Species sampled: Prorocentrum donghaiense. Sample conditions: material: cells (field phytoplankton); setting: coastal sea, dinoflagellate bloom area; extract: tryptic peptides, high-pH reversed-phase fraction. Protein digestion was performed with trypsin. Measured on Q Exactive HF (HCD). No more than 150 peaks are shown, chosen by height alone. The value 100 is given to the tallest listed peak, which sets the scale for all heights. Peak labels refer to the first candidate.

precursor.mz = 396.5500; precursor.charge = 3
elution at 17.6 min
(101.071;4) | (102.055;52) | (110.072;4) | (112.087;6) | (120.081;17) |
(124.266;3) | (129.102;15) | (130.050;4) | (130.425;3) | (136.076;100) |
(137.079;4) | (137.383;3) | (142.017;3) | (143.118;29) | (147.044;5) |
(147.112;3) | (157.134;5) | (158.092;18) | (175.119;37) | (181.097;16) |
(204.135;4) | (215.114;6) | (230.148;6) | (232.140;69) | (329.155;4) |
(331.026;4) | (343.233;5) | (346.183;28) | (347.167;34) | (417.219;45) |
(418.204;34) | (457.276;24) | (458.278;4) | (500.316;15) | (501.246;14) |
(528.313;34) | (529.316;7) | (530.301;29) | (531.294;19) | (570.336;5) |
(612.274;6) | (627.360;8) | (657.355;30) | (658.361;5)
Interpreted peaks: 175.119 y1 +R, 232.140 y2 +G, 347.167 y3 +N[+0.9840], 418.204 y4 +A, 230.148 b2 +TK, 343.233 b3 +L, 457.276 b4 +N, 528.313 b5 +A, 657.355 b6 +E, 158.092 y1-NH3, 215.114 y2-NH3, 329.155 y3-H2O, 500.316 a5, 102.055 imm E, 112.087 imm R-NH3, 458.278 b4 13C, 529.316 b5 13C, 658.361 b6 13C
Putative peptide: TKLNAELAN[+0.9840]GR, uncertain, 50%; alternatively TKLNAEIAN[+0.9840]GR, uncertain, 45%
These differ only by I and L, which have the same mass.
Measured neutral mass: 1186.628 Da